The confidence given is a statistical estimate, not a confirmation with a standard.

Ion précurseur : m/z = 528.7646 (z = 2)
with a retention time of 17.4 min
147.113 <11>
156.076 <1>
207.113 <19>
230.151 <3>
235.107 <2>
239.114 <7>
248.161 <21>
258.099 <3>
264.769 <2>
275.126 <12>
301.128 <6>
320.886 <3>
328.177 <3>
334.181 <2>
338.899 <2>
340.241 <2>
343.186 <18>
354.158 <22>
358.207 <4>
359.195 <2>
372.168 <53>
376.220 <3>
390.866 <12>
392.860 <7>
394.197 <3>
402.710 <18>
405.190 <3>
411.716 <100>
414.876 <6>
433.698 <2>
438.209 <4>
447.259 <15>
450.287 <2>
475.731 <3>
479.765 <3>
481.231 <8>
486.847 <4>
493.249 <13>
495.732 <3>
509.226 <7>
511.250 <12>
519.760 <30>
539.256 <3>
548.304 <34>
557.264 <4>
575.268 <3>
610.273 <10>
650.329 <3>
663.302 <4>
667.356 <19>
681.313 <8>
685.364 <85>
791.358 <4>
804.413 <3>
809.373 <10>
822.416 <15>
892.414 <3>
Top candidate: AYHHTAQTK
P(correct): 99%
Modified residues: none | Molecular formula: C46H69N15O14 | Theoretical neutral mass: 1055.5148 Da | Precursor error: -0.2 ppm | Share of listed intensity explained: 87% | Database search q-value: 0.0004
Assigned peaks: y7²⁺ at 411.716, y6 at 685.364, b3 at 372.168, y5 at 548.304, p-H2O²⁺ at 519.760, b3-H2O at 354.158, y2 at 248.161, a2 at 207.113, y6-H2O at 667.356, y6²⁺ at 343.186, y7-H2O²⁺ at 402.710, y7 at 822.416, y4 at 447.259, y8²⁺ at 493.249, internal-HH at 275.126, y1 at 147.113, b7 at 809.373, b5 at 610.273, a4 at 481.231, b6 at 681.313, b4 at 509.226, internal-HT at 239.114, internal-YH at 301.128, b6-H2O at 663.302, y3-H2O at 358.207, internal-HTAQ at 438.209, b7-H2O at 791.358, b7²⁺ at 405.190, y7-H2O at 804.413, b8-H2O at 892.414, y2-H2O at 230.151, y3 at 376.220, y6-H2O²⁺ at 334.181, y3-NH3 at 359.195, b2 at 235.107

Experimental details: Taxon: Arabidopsis thaliana. The protein sample was treated with trypsin for digestion.